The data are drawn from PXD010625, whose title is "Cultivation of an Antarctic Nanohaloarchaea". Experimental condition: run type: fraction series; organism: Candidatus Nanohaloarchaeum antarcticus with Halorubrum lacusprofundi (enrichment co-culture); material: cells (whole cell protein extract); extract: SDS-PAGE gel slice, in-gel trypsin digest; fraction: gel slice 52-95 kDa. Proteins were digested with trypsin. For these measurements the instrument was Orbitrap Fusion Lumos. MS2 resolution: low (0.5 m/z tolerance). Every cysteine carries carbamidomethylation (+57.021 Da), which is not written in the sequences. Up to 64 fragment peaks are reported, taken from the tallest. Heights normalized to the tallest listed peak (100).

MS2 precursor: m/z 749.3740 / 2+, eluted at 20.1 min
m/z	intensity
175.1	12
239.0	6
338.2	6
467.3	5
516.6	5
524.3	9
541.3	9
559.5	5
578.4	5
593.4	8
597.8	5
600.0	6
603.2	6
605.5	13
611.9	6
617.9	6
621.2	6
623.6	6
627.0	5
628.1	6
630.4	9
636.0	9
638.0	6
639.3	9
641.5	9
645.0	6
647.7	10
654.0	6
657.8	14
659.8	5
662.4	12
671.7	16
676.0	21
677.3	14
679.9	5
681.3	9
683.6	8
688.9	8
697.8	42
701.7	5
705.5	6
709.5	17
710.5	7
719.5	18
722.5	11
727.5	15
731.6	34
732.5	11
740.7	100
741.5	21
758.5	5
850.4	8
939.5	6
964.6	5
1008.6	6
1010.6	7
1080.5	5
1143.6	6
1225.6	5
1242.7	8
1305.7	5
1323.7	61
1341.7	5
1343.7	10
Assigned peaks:
m/z 175.1: y1
m/z 239.0: b2
m/z 338.2: b3
m/z 467.3: b4
m/z 541.3: y4-H2O
m/z 559.5: y4
m/z 578.4: b5-NH3
m/z 630.4: y10²⁺
m/z 662.4: b11²⁺
m/z 681.3: y11²⁺
m/z 705.5: b6-H2O
m/z 740.7: parent-H2O²⁺
m/z 939.5: b8
m/z 1143.6: y9-NH3
m/z 1242.7: y10-NH3
m/z 1305.7: b11-H2O
m/z 1323.7: b11
m/z 1343.7: y11-NH3
Hits:
#1 HTVEQQSERLDR | 98%
Monoisotopic mass: 1496.7332 Da | Mass error: +0.2 ppm | Matched intensity: 38% | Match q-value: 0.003 | Precursor neutral mass: 1496.733 Da | Residues the ladder does not order: Q5-E8, R9-D11